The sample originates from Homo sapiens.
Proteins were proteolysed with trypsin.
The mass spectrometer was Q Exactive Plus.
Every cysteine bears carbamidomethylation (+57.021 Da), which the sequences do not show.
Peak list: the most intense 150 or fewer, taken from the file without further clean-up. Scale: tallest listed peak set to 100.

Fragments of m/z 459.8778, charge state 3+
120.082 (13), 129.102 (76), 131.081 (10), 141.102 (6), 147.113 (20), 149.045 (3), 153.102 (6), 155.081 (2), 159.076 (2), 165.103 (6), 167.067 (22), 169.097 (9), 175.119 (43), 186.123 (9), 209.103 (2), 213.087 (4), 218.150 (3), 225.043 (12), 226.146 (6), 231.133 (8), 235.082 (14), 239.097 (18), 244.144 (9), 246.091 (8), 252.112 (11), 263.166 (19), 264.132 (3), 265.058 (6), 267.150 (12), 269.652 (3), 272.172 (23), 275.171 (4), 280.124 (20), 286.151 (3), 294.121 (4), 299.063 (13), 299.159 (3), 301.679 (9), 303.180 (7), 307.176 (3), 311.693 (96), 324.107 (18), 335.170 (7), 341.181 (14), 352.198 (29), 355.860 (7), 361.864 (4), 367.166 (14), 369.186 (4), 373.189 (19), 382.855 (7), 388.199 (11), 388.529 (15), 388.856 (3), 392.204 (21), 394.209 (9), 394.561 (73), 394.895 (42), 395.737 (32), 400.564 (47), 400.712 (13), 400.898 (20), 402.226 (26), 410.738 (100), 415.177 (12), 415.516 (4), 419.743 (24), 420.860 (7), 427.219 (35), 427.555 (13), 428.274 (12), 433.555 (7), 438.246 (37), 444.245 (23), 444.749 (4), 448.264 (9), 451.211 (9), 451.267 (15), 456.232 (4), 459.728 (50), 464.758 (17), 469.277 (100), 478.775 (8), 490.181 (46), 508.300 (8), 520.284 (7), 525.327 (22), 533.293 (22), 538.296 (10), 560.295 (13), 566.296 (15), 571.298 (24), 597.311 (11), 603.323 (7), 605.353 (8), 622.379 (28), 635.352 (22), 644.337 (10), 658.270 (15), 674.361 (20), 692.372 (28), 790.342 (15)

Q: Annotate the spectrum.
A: 175.12 [y1]; 428.27 [y3]; 525.33 [y4]; 263.17 [y4(2+)]; 622.38 [y5]; 311.69 [y5(2+)]; 395.74 [y7(2+)]; 324.11 [b2]; 508.30 [y4-17]; 605.35 [y5-17]; 303.18 [y5-17(2+)]; 478.78 [y9-98(2+)]; 490.18 [b4-98]; 294.12 [b5-98(2+)]; 658.27 [b6-98]; 427.22 [prec-98(3+)]; 448.26 [int. PPPR]; 427.56 [prec-98(3+)+i]

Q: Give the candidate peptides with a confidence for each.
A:
1. RS[Phospho]PS[Phospho]PAPPPRR (prob. 0.99)

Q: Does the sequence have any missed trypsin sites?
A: Cleavage was missed after R1 and R10, for a total of 2.

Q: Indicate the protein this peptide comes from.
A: Serine/arginine repetitive matrix protein 1 (SRRM1, Q8IYB3), residues 559 to 569.

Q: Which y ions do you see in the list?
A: y1, y3, y4, y5 and y7.

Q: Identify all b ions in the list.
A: b2.